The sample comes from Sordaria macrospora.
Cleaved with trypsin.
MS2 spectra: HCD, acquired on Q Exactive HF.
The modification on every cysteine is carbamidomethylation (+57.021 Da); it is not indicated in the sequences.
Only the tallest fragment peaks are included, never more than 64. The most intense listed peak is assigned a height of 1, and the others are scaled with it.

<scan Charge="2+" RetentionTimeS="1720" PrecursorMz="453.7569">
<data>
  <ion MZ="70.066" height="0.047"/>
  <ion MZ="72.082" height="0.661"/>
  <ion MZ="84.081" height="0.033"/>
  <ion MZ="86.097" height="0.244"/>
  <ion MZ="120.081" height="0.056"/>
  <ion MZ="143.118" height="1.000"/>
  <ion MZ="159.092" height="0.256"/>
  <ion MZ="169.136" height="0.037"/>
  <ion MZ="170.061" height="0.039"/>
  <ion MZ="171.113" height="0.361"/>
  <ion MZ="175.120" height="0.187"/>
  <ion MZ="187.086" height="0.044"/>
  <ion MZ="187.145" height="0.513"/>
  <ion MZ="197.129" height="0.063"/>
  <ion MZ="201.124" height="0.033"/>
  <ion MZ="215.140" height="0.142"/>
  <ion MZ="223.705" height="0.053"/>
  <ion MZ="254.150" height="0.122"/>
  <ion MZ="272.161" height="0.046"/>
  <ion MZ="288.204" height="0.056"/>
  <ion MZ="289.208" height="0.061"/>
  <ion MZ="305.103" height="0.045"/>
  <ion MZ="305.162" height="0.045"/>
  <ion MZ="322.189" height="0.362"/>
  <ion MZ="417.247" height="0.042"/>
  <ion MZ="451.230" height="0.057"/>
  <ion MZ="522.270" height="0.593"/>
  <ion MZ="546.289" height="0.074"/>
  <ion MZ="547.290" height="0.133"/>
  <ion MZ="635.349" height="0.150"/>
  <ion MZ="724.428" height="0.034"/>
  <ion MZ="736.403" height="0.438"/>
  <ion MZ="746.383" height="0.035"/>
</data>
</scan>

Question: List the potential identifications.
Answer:
1. AVTIAEFR 99%

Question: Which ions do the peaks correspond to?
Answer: {"imm V": 72.082, "imm L/I": 86.097, "imm F": 120.081, "a2": 143.118, "b2": 171.113, "y1": 175.120, "int(TI-CO)": 187.145, "int(TI-H2O)": 197.129, "int(VT)": 201.124, "int(TI)": 215.140, "b3-H2O": 254.150, "b3": 272.161, "y2-NH3": 305.162, "y2": 322.189, "y3": 451.230, "y4": 522.270, "y5": 635.349, "y6": 736.403}

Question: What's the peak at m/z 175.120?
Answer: m/z 175.120 is y1: the last residue (R), charge 1+.

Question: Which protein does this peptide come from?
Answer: Histidinol-phosphatase (SMACR_00763, A0A8S8ZXN0), residues 302 to 309.